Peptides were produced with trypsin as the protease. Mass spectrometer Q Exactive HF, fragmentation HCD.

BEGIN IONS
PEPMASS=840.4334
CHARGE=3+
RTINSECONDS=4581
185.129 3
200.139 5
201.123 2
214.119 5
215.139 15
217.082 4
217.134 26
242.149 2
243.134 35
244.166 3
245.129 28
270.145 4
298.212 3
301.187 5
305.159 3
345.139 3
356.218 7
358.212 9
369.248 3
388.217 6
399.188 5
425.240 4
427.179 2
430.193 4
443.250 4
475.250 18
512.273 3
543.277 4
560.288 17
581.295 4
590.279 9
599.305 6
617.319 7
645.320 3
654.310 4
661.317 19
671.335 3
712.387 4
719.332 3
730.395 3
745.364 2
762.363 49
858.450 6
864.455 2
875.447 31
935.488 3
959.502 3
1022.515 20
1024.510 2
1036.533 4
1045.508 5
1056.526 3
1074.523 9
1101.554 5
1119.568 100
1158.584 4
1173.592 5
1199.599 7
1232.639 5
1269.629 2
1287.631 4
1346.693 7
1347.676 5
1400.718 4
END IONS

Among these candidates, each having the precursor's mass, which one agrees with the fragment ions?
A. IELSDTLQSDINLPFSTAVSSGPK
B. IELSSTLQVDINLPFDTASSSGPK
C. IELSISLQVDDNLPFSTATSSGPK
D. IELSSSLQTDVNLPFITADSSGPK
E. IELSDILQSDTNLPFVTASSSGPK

Result: D, IELSSSLQTDVNLPFITADSSGPK.

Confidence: very high
Fragment annotation: 201.12: internal LS, 214.12: internal VN, 215.14: a2, 217.08: internal TD, 217.13: internal PF-CO, 242.15: internal LQ, 243.13: b2, 244.17: y2, 245.13: internal PF, 301.19: y3, 345.14: internal QTD, 356.22: b3, 358.21: internal LPF, 388.22: y4, 425.24: b4-H2O, 430.19: internal TDVN, 443.25: b4, 475.25: y5, 512.27: b5-H2O, 560.29: y11 2+, 590.28: y6, 599.31: b6-H2O, 617.32: b6, 645.32: internal PFITAD, 661.32: y7, 712.39: b7-H2O, 730.40: b7, 762.36: y8, 858.45: b8, 875.45: y9, 959.50: b9, 1022.52: y10, 1056.53: b10-H2O, 1074.52: b10, 1101.55: y11-H2O, 1119.57: y11, 1173.59: b11, 1232.64: y12, 1269.63: b12-H2O, 1287.63: b12, 1346.69: y13, 1400.72: b13